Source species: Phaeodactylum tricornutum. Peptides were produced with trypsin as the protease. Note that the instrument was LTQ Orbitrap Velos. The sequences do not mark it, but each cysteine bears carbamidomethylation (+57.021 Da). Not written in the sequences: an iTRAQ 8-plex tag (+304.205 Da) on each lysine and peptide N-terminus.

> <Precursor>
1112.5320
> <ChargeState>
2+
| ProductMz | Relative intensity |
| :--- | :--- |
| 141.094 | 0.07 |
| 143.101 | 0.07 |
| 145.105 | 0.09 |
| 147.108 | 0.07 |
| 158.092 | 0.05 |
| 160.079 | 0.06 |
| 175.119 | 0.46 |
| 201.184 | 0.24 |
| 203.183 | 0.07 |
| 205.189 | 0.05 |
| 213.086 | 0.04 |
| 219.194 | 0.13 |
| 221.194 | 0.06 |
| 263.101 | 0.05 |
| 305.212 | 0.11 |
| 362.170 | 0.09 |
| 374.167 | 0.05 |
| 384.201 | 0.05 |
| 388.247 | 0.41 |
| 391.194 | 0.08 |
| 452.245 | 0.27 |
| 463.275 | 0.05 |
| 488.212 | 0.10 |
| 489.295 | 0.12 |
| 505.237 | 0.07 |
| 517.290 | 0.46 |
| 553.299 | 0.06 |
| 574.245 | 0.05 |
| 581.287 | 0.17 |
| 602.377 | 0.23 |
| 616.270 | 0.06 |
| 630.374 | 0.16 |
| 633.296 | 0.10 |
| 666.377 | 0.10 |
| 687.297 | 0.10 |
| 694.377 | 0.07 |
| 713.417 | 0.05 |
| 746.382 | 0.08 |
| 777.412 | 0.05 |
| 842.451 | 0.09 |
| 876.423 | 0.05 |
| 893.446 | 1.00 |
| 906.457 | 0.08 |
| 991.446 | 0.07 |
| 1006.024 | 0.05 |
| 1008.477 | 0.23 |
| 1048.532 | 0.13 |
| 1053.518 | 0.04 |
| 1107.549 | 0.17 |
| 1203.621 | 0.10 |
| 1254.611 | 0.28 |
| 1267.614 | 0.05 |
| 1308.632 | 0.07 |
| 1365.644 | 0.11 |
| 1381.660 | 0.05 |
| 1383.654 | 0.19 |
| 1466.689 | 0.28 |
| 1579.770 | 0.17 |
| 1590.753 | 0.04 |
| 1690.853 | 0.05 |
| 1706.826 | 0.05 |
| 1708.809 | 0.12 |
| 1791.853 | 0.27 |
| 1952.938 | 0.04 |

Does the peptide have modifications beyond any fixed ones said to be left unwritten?
Yes, the peptide carries oxidation on M1 and oxidation on M4.

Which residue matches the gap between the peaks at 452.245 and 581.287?
A gap of 129.042 fits glutamate (E), residue mass 129.043.

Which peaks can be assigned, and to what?
158.092 → y1-NH3
175.119 → y1
263.101 → DF internal
305.212 → cleaved tag
362.170 → FVD internal
374.167 → y3-NH3
391.194 → y3
452.245 → b1
488.212 → y4-NH3
505.237 → y4
517.290 → b2-CH4SO
553.299 → a2
581.287 → b2
616.270 → y5-NH3
630.374 → b3-CH4SO
633.296 → y5
666.377 → a3
694.377 → b3
746.382 → y6
777.412 → b4-CH4SO
876.423 → y7-NH3
893.446 → y7
906.457 → b5-CH4SO
991.446 → y8-NH3
1008.477 → y8
1053.518 → b6-CH4SO
1107.549 → y9
1254.611 → y10
1267.614 → b8-CH4SO
1365.644 → y11-H2O
1383.654 → y11
1466.689 → y12-CH4SO
1579.770 → y13-CH4SO
1708.809 → y14-CH4SO

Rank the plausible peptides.
M[+15.9949]EIM[+15.9949]EFVDFLQNSER
Confidence in the match: 0.99

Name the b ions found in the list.
b1, b2 and b3.